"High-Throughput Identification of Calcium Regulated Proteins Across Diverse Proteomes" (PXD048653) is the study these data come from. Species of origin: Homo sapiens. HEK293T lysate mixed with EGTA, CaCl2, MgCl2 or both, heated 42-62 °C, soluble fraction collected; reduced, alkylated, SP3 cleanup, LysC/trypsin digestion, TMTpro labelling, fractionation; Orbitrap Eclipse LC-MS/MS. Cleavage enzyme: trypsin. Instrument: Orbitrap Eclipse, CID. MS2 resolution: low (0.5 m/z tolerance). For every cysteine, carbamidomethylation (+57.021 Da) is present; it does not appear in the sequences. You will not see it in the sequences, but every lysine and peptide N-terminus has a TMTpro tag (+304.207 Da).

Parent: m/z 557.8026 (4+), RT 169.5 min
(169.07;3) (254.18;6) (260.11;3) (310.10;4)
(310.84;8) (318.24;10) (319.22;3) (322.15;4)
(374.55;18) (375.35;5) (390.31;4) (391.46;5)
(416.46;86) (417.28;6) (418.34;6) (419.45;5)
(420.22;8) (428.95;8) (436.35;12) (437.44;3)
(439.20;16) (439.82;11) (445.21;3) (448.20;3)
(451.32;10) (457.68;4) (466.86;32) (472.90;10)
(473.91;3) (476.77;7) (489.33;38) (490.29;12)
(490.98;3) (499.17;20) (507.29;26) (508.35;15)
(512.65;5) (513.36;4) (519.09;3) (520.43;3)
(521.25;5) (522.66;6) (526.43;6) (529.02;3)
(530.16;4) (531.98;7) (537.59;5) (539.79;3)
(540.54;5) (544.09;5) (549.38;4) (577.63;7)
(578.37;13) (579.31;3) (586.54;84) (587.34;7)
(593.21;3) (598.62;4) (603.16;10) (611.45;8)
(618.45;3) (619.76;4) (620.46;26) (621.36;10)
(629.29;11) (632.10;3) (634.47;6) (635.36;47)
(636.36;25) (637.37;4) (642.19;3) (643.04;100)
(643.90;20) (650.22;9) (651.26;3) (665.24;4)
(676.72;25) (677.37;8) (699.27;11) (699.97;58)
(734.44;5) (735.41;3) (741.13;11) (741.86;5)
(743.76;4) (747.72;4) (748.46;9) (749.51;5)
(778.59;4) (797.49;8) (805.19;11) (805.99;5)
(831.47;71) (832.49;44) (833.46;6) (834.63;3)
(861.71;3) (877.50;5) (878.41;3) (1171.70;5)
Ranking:
  LAMQEFM[Oxidation]ILPVGAANFR 0.99
PTMs: oxidation on M7; Theoretical neutral mass: 2227.1818 Da; Precursor error: -0.2 ppm; Share of listed intensity explained: 59%; Cleavages seen: 14 of 16; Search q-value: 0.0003; Taxon: Homo sapiens; Neutral mass: 2227.181 Da; Stretches of unproven order: L1-A2, F16-R17
Labelled peaks:
- b8^2+, 643.04
- y8^2+, 416.46
- b7^2+, 586.54
- y8, 831.47
- y6, 635.36
- y8 isotope, 832.49
- b2, 489.33
- b3, 620.46
- y4, 507.29
- y6 isotope, 636.36
- y12^2+, 676.72
- y5, 578.37
- y3, 436.35
- y13^2+, 741.13
- b9^2+, 699.27
- y14^2+, 805.19
- b3 isotope, 621.36
- y6^2+, 318.24
- y9^2+, 472.90
- y11^2+, 603.16
- b4, 748.46
- b11^2+, 797.49
- b7, 1171.70
- y7, 734.44
- b4 isotope, 749.51
- b5, 877.50
- a1, 390.31
- y2, 322.15
- y5 isotope, 579.31
- b5 isotope, 878.41
- y3 isotope, 437.44